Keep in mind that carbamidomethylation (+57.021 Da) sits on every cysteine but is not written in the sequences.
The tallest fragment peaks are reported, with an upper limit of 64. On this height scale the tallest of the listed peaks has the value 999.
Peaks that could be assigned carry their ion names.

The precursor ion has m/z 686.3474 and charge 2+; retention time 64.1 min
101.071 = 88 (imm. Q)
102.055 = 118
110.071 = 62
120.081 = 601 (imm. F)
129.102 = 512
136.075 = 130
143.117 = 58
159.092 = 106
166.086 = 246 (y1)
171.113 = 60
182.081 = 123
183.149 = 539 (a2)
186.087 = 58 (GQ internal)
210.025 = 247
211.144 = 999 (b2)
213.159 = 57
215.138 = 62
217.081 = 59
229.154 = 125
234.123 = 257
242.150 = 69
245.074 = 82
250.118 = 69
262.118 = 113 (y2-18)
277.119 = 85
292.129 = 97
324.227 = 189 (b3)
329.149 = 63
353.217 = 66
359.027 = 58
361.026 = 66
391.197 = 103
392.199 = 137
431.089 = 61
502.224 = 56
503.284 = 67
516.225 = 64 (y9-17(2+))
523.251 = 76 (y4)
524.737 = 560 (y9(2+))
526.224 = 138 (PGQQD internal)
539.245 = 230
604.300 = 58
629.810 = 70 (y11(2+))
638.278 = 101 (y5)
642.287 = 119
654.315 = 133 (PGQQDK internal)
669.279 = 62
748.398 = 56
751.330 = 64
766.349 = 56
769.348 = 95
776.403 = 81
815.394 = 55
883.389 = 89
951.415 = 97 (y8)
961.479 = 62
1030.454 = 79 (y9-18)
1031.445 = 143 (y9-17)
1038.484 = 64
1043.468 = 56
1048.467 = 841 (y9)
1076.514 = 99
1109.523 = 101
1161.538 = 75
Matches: {"IPIPGQQDKDNF": "99%"}
Modified residues: none
Elemental formula: C61H94N16O20
Monoisotopic mass: 1370.6830 Da
Error: -2.0 ppm
Intensity explained: 53%
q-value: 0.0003
From protein: Myosin-10 (MYH10, P35580)
Location: 315-326
Precursor neutral mass: 1370.680 Da

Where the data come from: Organism of origin: Homo sapiens. Sample conditions: material: prefrontal cortex, sarkosyl-insoluble filament extract; clinical group: FTLD-TDP type C; extract: sarkosyl-insoluble, chymotrypsin digest; fraction: 2. Protein digestion was performed with chymotrypsin. Fragmentation: HCD; instrument: Q Exactive Plus.